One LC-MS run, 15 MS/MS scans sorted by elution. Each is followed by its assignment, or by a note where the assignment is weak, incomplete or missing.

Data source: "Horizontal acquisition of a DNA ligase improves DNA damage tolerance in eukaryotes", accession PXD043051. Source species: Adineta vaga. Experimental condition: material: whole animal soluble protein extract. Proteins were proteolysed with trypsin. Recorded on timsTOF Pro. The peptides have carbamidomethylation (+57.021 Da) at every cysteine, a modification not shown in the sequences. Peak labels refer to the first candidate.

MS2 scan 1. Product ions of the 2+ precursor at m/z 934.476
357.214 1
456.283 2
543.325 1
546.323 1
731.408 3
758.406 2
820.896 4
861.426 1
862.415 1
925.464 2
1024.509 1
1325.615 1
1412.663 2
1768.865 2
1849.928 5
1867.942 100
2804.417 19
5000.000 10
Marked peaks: 357.214 = b3, 456.283 = b4, 546.323 = y5, 731.408 = y7, 758.406 = b8, 820.896 = y16^2, 861.426 = b17^2, 925.464 = parent-H2O^2, 1325.615 = y13, 1412.663 = y14, 1768.865 = y17, 1867.942 = parent
Best match: VKEVSSGASYEANKEAAK
Probability: 0.90
Competing matches: none in contention

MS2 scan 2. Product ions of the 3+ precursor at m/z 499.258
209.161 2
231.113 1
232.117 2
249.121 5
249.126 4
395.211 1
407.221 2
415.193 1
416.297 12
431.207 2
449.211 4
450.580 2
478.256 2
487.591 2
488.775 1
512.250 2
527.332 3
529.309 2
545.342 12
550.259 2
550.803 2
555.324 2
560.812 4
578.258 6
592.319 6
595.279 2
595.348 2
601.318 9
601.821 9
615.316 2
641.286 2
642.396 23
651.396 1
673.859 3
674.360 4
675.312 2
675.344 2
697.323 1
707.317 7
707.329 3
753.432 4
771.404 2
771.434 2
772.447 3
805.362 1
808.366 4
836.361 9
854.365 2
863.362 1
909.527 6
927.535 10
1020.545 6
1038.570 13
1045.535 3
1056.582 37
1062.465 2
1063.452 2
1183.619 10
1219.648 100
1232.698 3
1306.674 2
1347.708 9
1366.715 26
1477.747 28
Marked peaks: 249.121 = a2, 407.221 = y9^3, 415.193 = int. ERE, 416.297 = y3, 512.250 = int. EREP, 527.332 = y4-H2O, 545.342 = y4, 578.258 = int. YERE, 601.318 = y9-H2O^2, 601.821 = y9-NH3^2, 642.396 = y5, 675.344 = y10-NH3^2, 707.317 = b5-H2O, 753.432 = y6-H2O, 771.434 = y6, 836.361 = b6-H2O, 854.365 = b6, 909.527 = y7-H2O, 927.535 = y7, 1038.570 = y8-H2O, 1056.582 = y8, 1062.465 = b8-H2O, 1063.452 = b8-NH3, 1219.648 = y9, 1366.715 = y10
Best match: EFYEREPELKR
Probability: 0.99
Competing matches: none in contention

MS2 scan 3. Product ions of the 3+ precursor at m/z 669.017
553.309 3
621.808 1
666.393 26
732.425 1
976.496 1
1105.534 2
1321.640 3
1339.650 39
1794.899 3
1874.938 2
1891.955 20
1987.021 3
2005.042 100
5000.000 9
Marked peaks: 553.309 = int. PAIRD, 621.808 = y10^2, 666.393 = b6, 732.425 = y6, 976.496 = y8, 1105.534 = y9, 1321.640 = y11-H2O, 1339.650 = y11, 1794.899 = y15, 1874.938 = y16-NH3, 1891.955 = y16, 2005.042 = parent
Best match: IPAIRDPHEDETKLNEK
Probability: 0.90
Competing matches: none in contention

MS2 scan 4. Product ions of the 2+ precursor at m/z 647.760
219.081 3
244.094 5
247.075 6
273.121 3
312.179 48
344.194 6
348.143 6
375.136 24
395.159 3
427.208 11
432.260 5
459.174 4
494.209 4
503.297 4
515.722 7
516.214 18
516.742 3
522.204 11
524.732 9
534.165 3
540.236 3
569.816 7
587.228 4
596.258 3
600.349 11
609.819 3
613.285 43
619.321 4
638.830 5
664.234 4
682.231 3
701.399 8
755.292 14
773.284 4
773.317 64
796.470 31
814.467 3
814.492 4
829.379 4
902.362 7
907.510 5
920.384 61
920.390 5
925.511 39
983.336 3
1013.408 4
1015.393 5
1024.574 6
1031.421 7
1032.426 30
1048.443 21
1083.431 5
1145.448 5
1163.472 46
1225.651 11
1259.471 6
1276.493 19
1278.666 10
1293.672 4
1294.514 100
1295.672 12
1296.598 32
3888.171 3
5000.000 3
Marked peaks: 219.081 = a2, 244.094 = int. DQ, 247.075 = b2, 312.179 = y2, 375.136 = b3, 427.208 = y3, 494.209 = a4, 515.722 = y7-H2O^2, 516.214 = y7-NH3^2, 522.204 = b4, 524.732 = y7^2, 596.258 = y4-NH3, 613.285 = y4, 682.231 = b5, 773.317 = y5, 920.384 = y6, 983.336 = b7, 1031.421 = y7-NH3, 1048.443 = y7, 1163.472 = y8, 1294.514 = parent
Best match: MDQFCWDHR
Probability: 0.99
Competing matches: none in contention

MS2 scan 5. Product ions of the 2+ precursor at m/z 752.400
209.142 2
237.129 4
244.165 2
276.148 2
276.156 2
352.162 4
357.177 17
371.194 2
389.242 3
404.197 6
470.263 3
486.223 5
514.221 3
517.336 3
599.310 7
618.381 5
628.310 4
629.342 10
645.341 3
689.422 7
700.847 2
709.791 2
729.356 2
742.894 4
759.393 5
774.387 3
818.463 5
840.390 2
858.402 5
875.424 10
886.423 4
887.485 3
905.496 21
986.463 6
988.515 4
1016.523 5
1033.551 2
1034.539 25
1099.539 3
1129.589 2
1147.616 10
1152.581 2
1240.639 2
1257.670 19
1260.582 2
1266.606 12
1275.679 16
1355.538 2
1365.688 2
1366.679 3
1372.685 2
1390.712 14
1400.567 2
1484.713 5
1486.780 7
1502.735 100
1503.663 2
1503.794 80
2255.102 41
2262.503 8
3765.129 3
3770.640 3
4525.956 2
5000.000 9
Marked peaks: 276.156 = y2, 357.177 = b3, 371.194 = int. QLE, 389.242 = y3, 470.263 = b4, 486.223 = int. DQLE, 517.336 = y4, 599.310 = b5, 618.381 = y5, 629.342 = y11-H2O^2, 689.422 = y6, 818.463 = y7, 886.423 = b8, 887.485 = y8-H2O, 905.496 = y8, 1016.523 = y9-H2O, 1034.539 = y9, 1147.616 = y10, 1257.670 = y11-H2O, 1275.679 = y11, 1372.685 = y12-H2O, 1390.712 = y12, 1503.794 = parent
Best match: LDQLESEATKLEK
Probability: 0.99
Competing matches: none in contention
Probable co-eluting peptide: HVDYITEQICPK (2+, m/z 751.87): 244.165 = y2, 352.162 = b3, 404.197 = y3, 628.310 = b5, 645.341 = y5, 729.356 = b6, 774.387 = y6, 858.402 = b7, 986.463 = b8, 988.515 = y8, 1099.539 = b9, 1266.606 = y10

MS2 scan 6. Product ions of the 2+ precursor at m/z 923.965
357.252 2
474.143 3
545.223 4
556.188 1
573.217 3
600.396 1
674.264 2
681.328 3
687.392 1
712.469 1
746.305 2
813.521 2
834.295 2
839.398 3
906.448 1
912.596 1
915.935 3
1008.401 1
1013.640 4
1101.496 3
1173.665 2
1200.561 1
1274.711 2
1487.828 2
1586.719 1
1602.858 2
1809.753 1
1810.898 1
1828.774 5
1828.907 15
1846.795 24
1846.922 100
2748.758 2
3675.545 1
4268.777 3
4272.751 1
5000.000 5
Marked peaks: 357.252 = y3, 474.143 = b4, 545.223 = a5, 556.188 = b5-NH3, 573.217 = b5, 674.264 = b6, 687.392 = y12^2, 712.469 = y6, 813.521 = y7, 834.295 = b7, 912.596 = y8, 1013.640 = y9, 1173.665 = y10, 1274.711 = y11, 1487.828 = y13, 1602.858 = y14, 1846.922 = parent
Best match: EDDNVTCTVTLNKPIK
Probability: 0.45
Competing matches: EDDNVTCTVTLNKPLK - 0.45

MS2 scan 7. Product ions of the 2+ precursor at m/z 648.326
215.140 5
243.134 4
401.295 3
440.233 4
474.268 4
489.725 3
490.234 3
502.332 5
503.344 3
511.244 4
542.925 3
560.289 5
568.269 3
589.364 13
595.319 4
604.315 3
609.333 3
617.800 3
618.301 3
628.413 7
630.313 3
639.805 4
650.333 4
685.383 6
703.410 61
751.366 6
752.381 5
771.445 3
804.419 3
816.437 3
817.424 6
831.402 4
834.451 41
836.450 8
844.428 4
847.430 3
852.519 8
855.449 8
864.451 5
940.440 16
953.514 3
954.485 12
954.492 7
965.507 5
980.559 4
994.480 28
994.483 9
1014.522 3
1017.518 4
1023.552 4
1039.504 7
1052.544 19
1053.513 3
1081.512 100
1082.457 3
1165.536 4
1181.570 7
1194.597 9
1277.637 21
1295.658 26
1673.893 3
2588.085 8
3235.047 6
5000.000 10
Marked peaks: 215.140 = b2, 502.332 = y4, 589.364 = y5, 703.410 = y6, 816.437 = y7-H2O, 817.424 = y7-NH3, 834.451 = y7, 994.480 = y8, 1081.512 = y9, 1194.597 = y10
Best match: TLSCMNSTLIR
Probability: 0.99
Competing matches: none in contention

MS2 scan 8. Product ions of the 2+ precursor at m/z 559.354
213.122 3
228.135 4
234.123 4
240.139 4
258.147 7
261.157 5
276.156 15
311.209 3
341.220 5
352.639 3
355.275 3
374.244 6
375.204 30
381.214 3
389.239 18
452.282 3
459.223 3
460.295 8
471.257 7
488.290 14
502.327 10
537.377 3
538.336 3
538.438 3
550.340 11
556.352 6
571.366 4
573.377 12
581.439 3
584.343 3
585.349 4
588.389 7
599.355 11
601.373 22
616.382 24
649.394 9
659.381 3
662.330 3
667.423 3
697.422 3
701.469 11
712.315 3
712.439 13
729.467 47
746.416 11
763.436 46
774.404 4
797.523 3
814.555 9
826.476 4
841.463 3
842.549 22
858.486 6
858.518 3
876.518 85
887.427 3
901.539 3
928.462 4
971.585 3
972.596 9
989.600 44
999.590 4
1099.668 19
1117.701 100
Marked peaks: 228.135 = int. LN, 258.147 = y2-H2O, 261.157 = int. FL, 276.156 = y2, 341.220 = int. LLN, 355.275 = b3, 374.244 = int. FLI, 375.204 = int. LNF, 389.239 = y3, 452.282 = b4-NH3, 488.290 = int. LLNF, 502.327 = y4, 550.340 = parent-H2O^2, 588.389 = a5, 599.355 = b5-NH3, 616.382 = b5, 649.394 = y5, 701.469 = a6, 712.439 = b6-NH3, 729.467 = b6, 746.416 = y6-NH3, 763.436 = y6, 814.555 = a7, 842.549 = b7, 858.518 = y7-H2O, 876.518 = y7, 971.585 = b8, 989.600 = y8, 1117.701 = parent
Best match: KLLNFLIEK
Probability: 0.99
Competing matches: none in contention

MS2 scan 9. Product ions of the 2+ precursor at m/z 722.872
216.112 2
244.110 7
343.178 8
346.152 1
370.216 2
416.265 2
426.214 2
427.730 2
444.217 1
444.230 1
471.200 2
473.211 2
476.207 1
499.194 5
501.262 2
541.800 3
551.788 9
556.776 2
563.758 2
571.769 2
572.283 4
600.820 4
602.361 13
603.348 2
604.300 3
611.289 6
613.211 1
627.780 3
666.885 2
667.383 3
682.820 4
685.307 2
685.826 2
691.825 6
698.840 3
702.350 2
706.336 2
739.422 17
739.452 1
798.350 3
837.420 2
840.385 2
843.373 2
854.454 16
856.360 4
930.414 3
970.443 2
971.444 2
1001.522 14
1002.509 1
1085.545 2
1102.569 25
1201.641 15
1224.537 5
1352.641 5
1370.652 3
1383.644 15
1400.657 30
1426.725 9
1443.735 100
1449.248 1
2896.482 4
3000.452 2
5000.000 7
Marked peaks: 216.112 = a2, 244.110 = b2, 343.178 = b3, 370.216 = y6^2, 416.265 = y3, 426.214 = b4-H2O, 427.730 = y7^2, 444.230 = b4, 501.262 = y8^2, 551.788 = y9^2, 602.361 = y5, 739.422 = y6, 837.420 = y7-NH3, 843.373 = b7, 854.454 = y7, 930.414 = b8, 1001.522 = y8, 1085.545 = y9-NH3, 1102.569 = y9, 1201.641 = y10
Best match: GWVTFDHSVQIR
Probability: 0.99
Competing matches: none in contention

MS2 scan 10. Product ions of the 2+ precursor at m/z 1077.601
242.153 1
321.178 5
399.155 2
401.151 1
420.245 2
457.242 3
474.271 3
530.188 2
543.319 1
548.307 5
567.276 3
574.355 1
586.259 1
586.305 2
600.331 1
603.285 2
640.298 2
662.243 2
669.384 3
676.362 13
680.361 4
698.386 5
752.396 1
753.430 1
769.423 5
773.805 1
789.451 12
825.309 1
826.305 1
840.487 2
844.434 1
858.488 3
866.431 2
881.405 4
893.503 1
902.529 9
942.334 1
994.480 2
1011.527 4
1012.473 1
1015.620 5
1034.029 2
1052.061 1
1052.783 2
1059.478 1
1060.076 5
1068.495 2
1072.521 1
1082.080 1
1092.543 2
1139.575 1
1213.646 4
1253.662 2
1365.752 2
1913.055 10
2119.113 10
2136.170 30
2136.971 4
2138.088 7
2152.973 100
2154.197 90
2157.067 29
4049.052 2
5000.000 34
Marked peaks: 242.153 = b2, 321.178 = y3, 420.245 = y4, 457.242 = b4, 548.307 = y5, 676.362 = y6, 698.386 = b6, 752.396 = b7-NH3, 769.423 = b7, 789.451 = y7, 840.487 = y15-H2O^2, 866.431 = b8-NH3, 902.529 = y8, 1011.527 = b9, 1015.620 = y9, 1139.575 = b10, 1365.752 = b12, 1913.055 = y17, 2154.197 = parent
Best match: QIQSQLANQQLLLQQVSSK
Probability: 0.99
Competing matches: none in contention

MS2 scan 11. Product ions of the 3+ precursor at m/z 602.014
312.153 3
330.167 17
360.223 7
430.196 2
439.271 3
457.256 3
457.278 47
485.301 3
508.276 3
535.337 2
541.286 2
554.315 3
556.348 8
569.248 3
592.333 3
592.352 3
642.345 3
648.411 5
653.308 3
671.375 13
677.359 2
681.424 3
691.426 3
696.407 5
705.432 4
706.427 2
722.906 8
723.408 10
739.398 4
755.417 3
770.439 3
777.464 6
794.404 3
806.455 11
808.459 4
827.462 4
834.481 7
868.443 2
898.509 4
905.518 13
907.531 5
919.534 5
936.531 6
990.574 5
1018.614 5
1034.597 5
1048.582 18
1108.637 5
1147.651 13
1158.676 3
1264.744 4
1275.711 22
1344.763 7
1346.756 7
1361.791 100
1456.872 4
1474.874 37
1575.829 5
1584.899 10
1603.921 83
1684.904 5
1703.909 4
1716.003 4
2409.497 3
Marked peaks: 312.153 = b3-H2O, 330.167 = b3, 360.223 = y4, 457.278 = y5, 535.337 = int. PRPIA, 556.348 = y6, 671.375 = y7, 696.407 = b6, 722.906 = b14^2, 723.408 = b14^2 13C, 770.439 = y8, 827.462 = y9, 898.509 = y10, 1034.597 = b10, 1108.637 = y12, 1264.744 = y13, 1344.763 = y14-NH3, 1361.791 = y14, 1456.872 = y15-H2O, 1474.874 = y15, 1603.921 = y16
Best match: SLEIPRPIAGVDVPGVGK
Probability: 0.99
Competing matches: none in contention

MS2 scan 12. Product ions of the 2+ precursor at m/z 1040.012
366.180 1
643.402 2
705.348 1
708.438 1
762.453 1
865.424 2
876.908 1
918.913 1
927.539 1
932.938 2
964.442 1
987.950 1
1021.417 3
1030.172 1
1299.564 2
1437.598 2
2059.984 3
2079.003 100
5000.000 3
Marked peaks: 643.402 = b6, 762.453 = b7-H2O, 927.539 = b8, 932.938 = y16^2, 1299.564 = y11, 2079.003 = parent
Best match: TLLLTTHFMEESDALSDR
Probability: 0.60
Competing matches: none in contention

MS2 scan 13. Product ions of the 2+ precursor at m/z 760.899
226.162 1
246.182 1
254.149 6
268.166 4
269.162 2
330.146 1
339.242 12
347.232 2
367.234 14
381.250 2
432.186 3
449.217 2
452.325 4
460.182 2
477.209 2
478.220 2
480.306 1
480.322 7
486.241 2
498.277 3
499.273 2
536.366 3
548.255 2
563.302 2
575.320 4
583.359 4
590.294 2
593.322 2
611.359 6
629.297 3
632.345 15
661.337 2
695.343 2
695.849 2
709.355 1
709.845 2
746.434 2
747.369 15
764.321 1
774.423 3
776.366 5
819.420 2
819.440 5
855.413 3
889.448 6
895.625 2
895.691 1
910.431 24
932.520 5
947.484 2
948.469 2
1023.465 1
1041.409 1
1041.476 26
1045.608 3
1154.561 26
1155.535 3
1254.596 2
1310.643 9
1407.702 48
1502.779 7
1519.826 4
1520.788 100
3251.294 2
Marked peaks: 246.182 = y2, 254.149 = int. PGV, 268.166 = b3, 330.146 = int. PMT, 339.242 = a4, 347.232 = y3, 367.234 = b4, 452.325 = a5, 480.322 = b5, 498.277 = int. PGVLM, 575.320 = y5, 611.359 = b6, 632.345 = y6, 661.337 = int. PGVLMY, 695.343 = y13-H2O^2, 695.849 = y13-NH3^2, 747.369 = y7, 774.423 = b7, 889.448 = b8, 910.431 = y8, 1023.465 = y9-H2O, 1041.476 = y9, 1154.561 = y10, 1310.643 = y12, 1407.702 = y13, 1520.788 = parent
Best match: LPGVLMYDGPMTVK
Probability: 0.99
Competing matches: none in contention

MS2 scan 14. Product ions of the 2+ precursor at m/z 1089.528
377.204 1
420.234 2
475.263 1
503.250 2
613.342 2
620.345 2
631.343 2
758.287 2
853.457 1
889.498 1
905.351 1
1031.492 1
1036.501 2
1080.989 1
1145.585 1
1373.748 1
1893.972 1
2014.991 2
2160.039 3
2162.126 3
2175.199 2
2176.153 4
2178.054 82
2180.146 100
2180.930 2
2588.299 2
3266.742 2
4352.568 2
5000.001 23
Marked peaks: 503.250 = b4, 613.342 = b5-H2O, 620.345 = y5, 631.343 = b5, 1036.501 = b8, 2014.991 = y16, 2178.054 = parent
Best match: YPEIKFEEMYLDTVCLK
Probability: 0.90
Competing matches: none in contention

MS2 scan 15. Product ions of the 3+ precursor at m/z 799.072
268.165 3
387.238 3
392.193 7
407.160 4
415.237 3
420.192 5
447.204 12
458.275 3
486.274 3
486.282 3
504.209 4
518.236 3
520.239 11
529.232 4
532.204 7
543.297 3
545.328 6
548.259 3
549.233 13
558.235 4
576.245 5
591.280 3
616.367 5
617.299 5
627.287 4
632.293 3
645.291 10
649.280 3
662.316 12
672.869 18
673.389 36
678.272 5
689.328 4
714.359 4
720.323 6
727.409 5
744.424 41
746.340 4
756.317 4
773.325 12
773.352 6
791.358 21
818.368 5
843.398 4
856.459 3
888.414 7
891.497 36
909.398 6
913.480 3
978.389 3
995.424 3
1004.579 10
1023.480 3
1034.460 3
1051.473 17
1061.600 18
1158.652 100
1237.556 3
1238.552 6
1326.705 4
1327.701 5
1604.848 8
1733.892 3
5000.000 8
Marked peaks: 268.165 = int. PGL, 392.193 = a4, 415.237 = int. PGLF, 420.192 = b4, 447.204 = int. PYW, 486.274 = int. PGLFA, 520.239 = int. NYEI, 532.204 = b5-NH3, 543.297 = int. PGLFAG, 545.328 = y5, 549.233 = b5, 576.245 = int. EPYW, 616.367 = y6, 645.291 = b6-NH3, 662.316 = b6, 672.869 = y13^2, 673.389 = y7, 714.359 = int. PYWPGL, 744.424 = y8, 773.352 = b7-H2O, 791.358 = b7, 888.414 = b8, 891.497 = y9, 1004.579 = y10, 1023.480 = a9, 1051.473 = b9, 1061.600 = y11, 1158.652 = y12, 1237.556 = b10, 1327.701 = y13-NH3, 1604.848 = y15, 1733.892 = y16
Best match: AANYEIEPYWPGLFAGALEGVK
Probability: 0.99
Competing matches: none in contention